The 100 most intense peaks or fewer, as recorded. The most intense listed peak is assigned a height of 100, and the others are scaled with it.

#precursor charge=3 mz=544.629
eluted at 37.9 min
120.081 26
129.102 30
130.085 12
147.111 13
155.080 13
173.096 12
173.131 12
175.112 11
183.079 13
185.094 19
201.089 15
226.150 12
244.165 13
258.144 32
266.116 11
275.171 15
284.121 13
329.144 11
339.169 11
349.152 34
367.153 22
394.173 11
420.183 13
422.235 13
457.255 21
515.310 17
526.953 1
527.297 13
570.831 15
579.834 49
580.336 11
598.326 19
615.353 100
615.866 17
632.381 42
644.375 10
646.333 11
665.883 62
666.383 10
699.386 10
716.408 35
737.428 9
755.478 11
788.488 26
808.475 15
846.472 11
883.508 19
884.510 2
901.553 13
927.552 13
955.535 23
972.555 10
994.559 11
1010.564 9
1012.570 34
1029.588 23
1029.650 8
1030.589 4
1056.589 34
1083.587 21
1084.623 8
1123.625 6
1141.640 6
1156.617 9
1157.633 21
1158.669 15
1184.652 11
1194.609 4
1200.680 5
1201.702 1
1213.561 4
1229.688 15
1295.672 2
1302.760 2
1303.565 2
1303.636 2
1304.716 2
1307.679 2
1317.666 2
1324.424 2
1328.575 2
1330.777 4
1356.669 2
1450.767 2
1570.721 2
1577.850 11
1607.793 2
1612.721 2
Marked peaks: 120.081 = F immonium, 129.102 = y1-18, 130.085 = y1-17, 147.111 = y1, 183.079 = b2-18, 201.089 = b2, 258.144 = y2-17, 275.171 = y2, 284.121 = b3-18, 329.144 = int. AEQ, 422.235 = y3, 515.310 = y8(2+), 570.831 = y9-18(2+), 579.834 = y9(2+), 580.336 = y9(2+) isotope, 615.353 = y10(2+), 632.381 = y5, 665.883 = y11(2+), 666.383 = y11(2+) isotope, 716.408 = y12(2+), 788.488 = y6, 901.553 = y7, 1141.640 = y9-17, 1158.669 = y9, 1229.688 = y10
Call: EATTAEQLRPLFQK
Assignment confidence: 0.99
Mods: none | Chemical formula: C72H118N20O23 | Theoretical neutral mass: 1630.8679 Da | Share of listed intensity explained: 48% | Cleavages seen: 11 of 13 | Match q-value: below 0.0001 | Measured neutral mass: 1630.865 Da | Order taken from the database: E1-A2, P10-L11

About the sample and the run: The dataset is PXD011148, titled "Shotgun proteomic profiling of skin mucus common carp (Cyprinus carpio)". Organism(s): Cyprinus carpio. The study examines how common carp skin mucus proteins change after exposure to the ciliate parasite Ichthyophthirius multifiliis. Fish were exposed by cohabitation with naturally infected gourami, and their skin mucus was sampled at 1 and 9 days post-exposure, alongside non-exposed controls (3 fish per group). Conditions of this sample: material: skin mucus; treatment: non-exposed control; group: non-exposed control. The proteins had been digested by trypsin. Data acquired on TripleTOF 5600.